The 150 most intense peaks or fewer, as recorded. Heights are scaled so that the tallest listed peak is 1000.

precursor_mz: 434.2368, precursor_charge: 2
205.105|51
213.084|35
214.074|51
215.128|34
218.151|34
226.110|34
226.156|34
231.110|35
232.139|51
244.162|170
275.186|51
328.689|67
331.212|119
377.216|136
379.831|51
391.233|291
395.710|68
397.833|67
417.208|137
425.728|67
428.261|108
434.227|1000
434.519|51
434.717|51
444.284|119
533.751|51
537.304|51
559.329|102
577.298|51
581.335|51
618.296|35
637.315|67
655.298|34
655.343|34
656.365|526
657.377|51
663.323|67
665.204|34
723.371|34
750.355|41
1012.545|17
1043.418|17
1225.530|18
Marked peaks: 232.14 is y2, 331.21 is y3, 444.28 is y4, 559.33 is y5, 656.37 is y6, 328.69 is y6^2+, 377.22 is y7^2+, 425.73 is parent-NH3^2+
Candidates, best first: {"NPPDIVGR": "99%"}
Mods: none
Molecular formula: C37H62N12O12
Calculated mass: 866.4610 Da
Share of listed intensity explained: 28%
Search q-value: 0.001
Measured neutral mass: 866.459 Da

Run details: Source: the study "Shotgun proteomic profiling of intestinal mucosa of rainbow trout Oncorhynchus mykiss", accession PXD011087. The sample was taken from Oncorhynchus mykiss. Sample conditions: material: posterior intestinal mucosa; treatment: mock exposure (sterile tryptic soya broth); time: 3 days post exposure; extract: FASP tryptic digest. The proteins underwent trypsin digestion. Acquired on TripleTOF 5600.